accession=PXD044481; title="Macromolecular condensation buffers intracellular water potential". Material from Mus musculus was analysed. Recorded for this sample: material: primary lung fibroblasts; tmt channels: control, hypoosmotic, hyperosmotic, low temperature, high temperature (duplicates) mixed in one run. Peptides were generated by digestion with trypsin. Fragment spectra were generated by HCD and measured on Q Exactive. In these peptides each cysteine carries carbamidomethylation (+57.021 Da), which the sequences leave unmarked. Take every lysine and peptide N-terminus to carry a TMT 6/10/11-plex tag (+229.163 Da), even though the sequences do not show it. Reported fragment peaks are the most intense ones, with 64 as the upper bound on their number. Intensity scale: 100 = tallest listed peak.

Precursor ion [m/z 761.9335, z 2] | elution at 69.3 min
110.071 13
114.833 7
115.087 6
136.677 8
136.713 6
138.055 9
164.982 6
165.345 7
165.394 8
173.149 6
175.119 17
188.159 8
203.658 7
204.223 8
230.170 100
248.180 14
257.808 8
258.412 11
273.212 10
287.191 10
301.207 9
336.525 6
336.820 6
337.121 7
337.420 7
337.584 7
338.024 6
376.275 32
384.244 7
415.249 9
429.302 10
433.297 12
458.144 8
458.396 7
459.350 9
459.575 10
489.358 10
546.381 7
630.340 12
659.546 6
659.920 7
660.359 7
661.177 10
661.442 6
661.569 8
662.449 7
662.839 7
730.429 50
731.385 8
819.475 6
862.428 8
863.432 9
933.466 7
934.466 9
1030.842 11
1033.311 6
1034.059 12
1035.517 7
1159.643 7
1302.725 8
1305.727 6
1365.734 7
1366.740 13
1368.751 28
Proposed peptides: {"GQSQTMATLK": "90%"}
Formula: C59[13C]8H117N15[15N]2O20S
Calculated mass: 1521.8591 Da
Precursor error: -4.3 ppm
Matched intensity: 28%
Bonds covered: 8 of 9
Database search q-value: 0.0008
Protein: Protein canopy homolog 4 (Cnpy4, Q8BQ47)
Protein positions: 121-130
Protein's organism: Mus musculus
Residues the ladder does not order: S3-Q4
Annotation: 376.275 [y1], 489.358 [y2], 661.442 [y4], 287.191 [b1], 415.249 [b2], 630.340 [b4], 731.385 [b5], 862.428 [b6], 933.466 [b7], 230.170 [cleaved tag]